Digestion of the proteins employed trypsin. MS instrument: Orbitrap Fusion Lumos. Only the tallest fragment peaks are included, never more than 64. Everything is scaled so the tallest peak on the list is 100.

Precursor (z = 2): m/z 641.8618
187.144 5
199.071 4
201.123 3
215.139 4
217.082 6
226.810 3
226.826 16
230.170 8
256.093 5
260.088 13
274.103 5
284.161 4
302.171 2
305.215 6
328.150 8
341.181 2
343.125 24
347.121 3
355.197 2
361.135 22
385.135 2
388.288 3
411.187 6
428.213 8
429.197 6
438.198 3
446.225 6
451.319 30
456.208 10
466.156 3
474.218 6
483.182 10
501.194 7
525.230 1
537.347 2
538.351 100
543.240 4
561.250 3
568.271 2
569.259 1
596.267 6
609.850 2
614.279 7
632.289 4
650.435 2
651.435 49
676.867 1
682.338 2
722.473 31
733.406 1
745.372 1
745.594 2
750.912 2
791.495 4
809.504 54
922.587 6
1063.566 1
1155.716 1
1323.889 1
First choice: SGDTLSAISK(tmtpro)
Chance of being right: 99%
Molecular formula: C48[13C]7H96N12[15N]2O20
Precursor error: -0.8 ppm
Bond coverage: 7 of 9
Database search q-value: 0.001
Precursor neutral mass: 1281.709 Da
Marked peaks:
451.319 → y1 +K(tmtpro)
538.351 → y2 +S
651.435 → y3 +I
722.473 → y4 +A
809.504 → y5 +S
922.587 → y6 +L
260.088 → b3 +SGD
361.135 → b4 +T
474.218 → b5 +L
561.250 → b6 +S
632.289 → b7 +A
745.372 → b8 +I
791.495 → y5-H2O
343.125 → b4-H2O
456.208 → b5-H2O
543.240 → b6-H2O
614.279 → b7-H2O
446.225 → a5
187.144 → internal-TL-CO
199.071 → internal-DT-H2O
201.123 → internal-LS
215.139 → internal-TL
217.082 → internal-DT
256.093 → internal-GDT-H2O
274.103 → internal-GDT
284.161 → internal-TLS-H2O
302.171 → internal-TLS
305.215 → whole tag